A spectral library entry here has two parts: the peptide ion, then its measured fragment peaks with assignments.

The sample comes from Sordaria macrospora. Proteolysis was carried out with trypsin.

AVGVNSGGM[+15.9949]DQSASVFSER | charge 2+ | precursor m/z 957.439
143.118	22	a2
157.097	11	VG internal
171.113	26	b2
175.119	25	y1
202.082	9	NS internal
223.108	5	?
228.134	65	b3
271.140	16	GVN internal
297.156	5	?
299.208	47	a4
304.161	15	y2
327.202	15	b4
342.177	7	?
358.174	5	GVNS internal
391.193	56	y3
396.225	13	?
412.179	3	?
424.220	8	b5-NH3
429.209	5	?
441.243	6	b5
446.133	4	?
493.239	6	?
511.250	5	b6-NH3
528.280	4	b6
538.262	100	y4
578.186	5	?
637.331	30	y5
724.364	66	y6
725.357	3	b9-CH4SO
785.331	4	y15-H2O(2+)
794.335	6	y15(2+)
795.400	46	y7
864.406	4	?
872.377	4	y17(2+)
882.431	84	y8
925.437	3	parent-CH4SO(2+)
992.476	4	y9-H2O
993.462	16	y9-NH3
1010.489	60	y9
1032.434	3	b11
1107.495	9	y10-H2O
1125.518	62	y10
1126.504	3	b13-CH4SO
1208.559	15	y11-CH4SO
1265.581	31	y12-CH4SO
1272.553	17	y11
1322.594	63	y13-CH4SO
1329.572	36	y12
1386.594	76	y13
1391.635	3	?
1409.632	48	y14-CH4SO
1410.613	3	?
1455.597	8	?
1473.630	63	y14
1474.586	5	?
1505.646	6	?
1506.649	6	b16-NH3
1523.677	64	b16
1569.638	3	?
1570.650	12	y15-NH3
1587.663	71	y15
1588.638	9	?
1679.746	6	?
1743.732	8	?
Probability: 99%

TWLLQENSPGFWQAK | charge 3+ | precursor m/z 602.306
129.066	16	?
129.102	6	y1-H2O
130.065	4	?
130.086	4	y1-NH3
132.081	10	?
136.076	8	?
147.113	8	y1
155.082	7	PG internal
159.091	14	imm. W
187.086	15	?
199.180	9	LL-CO internal
202.082	3	NS internal
218.149	10	y2
226.082	4	?
227.175	6	LL internal
230.113	3	QE-CO internal
241.081	5	?
242.150	10	LQ internal
258.108	6	QE internal
260.139	48	a2
284.160	5	?
288.133	68	b2
298.117	3	?
300.172	3	WL internal
302.150	8	PGF internal
311.169	2	?
315.145	5	WQ internal
328.196	7	y3-H2O
329.182	8	y3-NH3
334.153	4	FW internal
346.210	10	y3
355.233	5	LLQ internal
371.193	4	LQE internal
401.218	31	b3
417.219	28	y7(2+)
459.183	2	QENS internal
460.236	6	?
488.229	6	PGFW internal
514.305	9	b4
532.287	23	y4
572.261	4	?
577.271	5	?
616.286	8	PGFWQ internal
628.789	3	?
642.360	3	b5
679.357	16	y5
685.358	10	?
687.323	9	PGFWQA internal
705.333	3	?
736.377	49	y6
771.397	5	b6
816.399	2	y7-NH3
833.430	100	y7
844.428	3	?
902.435	4	?
920.471	12	y8
958.500	2	?
973.531	2	?
1017.470	5	y9-NH3
1034.490	6	?
1145.514	2	?
1146.505	5	?
1163.552	4	y10
1274.577	3	y11-NH3
Probability: 99%